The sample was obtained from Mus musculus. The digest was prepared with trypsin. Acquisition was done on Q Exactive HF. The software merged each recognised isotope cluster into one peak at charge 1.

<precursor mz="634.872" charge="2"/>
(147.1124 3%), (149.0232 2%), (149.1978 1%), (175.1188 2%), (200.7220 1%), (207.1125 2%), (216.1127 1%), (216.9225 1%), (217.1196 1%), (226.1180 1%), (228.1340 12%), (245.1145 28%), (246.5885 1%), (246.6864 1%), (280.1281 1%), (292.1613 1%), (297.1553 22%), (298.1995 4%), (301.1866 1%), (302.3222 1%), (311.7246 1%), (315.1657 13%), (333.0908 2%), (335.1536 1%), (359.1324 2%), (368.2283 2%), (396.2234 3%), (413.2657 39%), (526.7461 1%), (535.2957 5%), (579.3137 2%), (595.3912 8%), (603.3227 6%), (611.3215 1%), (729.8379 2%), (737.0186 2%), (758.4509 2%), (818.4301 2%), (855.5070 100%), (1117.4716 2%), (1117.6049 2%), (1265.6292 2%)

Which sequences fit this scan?
LNSVPYPPLLR
Confidence: 99%

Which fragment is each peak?
175.1188 y1+; 228.1340 b2+; 297.1553 b3-H2O+; 298.1995 y5++; 315.1657 b3+; 396.2234 b4-H2O+; 595.3912 y5+; 758.4509 y6+; 855.5070 y7+

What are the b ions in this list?
b2 and b3.